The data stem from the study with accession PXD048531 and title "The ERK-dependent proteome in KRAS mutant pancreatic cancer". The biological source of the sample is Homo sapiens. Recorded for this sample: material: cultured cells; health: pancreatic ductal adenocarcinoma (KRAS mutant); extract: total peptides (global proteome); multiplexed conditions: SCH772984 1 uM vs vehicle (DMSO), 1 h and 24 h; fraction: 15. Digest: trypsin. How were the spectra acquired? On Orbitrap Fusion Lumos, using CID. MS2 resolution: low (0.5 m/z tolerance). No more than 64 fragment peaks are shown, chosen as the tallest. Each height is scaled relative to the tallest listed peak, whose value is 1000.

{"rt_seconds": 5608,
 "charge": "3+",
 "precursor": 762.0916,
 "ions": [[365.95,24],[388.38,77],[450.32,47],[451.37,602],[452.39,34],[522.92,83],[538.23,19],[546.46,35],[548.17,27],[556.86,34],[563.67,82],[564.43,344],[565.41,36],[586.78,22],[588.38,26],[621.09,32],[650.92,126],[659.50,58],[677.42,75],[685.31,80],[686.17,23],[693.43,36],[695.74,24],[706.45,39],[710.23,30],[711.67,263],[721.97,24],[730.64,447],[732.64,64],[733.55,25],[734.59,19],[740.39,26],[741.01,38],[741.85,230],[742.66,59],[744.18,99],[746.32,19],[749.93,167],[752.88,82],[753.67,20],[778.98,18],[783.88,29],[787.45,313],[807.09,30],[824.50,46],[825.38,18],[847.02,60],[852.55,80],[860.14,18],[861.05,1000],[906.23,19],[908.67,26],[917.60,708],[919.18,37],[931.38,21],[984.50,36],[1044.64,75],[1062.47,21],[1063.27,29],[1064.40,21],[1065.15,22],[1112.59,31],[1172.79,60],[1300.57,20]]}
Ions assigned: y1 (451.37); y1 isotope (452.39); b8++ (522.92); y2-H2O (546.46); y2 (564.43); y2 isotope (565.41); b3 (588.38); y7++ (621.09); b10++ (650.92); b4 (659.50); y8++ (677.42); y3 (711.67); b5 (730.64); b12++ (787.45); b13++ (861.05); b14++ (917.60); b8 (1044.64); b9 (1172.79)
Leading candidate: [TMTpro]-GPEAASNIQQC[Carbamidomethyl]LFLK[TMTpro] [99%]
Modified residues: a TMTpro tag on the N-terminus, carbamidomethylation on C11 and a TMTpro tag on K15
Molecular formula: C89[13C]14H168N22[15N]4O29S
Calculated monoisotopic mass: 2283.2542 Da
Mass error: -0.6 ppm
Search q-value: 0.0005
Species: Homo sapiens